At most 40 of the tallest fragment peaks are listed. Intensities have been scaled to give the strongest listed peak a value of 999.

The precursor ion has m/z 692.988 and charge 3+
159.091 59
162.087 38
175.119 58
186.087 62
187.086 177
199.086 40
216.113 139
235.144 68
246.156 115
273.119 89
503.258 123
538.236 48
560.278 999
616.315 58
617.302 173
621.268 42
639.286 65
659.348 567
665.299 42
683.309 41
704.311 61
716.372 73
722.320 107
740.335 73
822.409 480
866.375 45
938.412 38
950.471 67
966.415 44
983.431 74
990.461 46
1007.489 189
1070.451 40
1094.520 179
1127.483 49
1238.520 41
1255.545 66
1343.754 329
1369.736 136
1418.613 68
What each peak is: no ion series assigned
Candidate sequences: not identified

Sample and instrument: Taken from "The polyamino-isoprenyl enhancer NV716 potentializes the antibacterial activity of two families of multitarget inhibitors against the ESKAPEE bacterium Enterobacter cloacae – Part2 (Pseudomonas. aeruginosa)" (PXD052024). Derived from Pseudomonas aeruginosa BWHPSA046. Sample conditions: strain: PAO1; material: total cell lysate; extract: streptavidin enrichment of desthiobiotin-clicked proteins. Protein digestion was performed with trypsin. The measurements were made on Q Exactive Plus. The software merged each recognised isotope cluster into one peak at charge 1.